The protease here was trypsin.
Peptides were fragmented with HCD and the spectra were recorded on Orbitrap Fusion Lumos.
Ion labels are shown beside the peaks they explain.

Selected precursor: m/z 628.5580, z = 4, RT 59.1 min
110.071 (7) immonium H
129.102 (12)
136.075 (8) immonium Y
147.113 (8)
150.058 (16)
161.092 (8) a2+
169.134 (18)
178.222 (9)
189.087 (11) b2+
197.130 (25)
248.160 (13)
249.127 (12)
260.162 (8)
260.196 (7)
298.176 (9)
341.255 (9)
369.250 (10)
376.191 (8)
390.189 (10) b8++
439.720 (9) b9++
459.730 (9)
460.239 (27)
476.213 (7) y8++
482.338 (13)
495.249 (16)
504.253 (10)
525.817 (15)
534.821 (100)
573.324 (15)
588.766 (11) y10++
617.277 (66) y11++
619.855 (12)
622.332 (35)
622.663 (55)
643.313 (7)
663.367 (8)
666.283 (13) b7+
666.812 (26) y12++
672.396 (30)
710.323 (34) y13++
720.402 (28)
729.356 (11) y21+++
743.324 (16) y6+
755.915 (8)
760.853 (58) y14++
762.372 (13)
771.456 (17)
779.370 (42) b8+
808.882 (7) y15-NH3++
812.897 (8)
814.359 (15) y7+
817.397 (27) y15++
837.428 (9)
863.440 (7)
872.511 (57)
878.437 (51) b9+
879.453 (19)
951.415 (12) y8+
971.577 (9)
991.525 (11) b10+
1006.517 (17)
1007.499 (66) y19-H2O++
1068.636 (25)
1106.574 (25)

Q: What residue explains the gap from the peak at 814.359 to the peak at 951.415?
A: The interval measures 137.056 and matches histidine (H), residue mass 137.059.

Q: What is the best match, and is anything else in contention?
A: STHGPADLVLTSVGPQHAGTYSC[Carbamidomethyl]R
Posterior probability: 0.99
Could also be: -

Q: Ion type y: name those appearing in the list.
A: y6, y7, y8, y10, y11, y12, y13, y14, y15 and y21.

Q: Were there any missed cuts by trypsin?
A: No site was missed.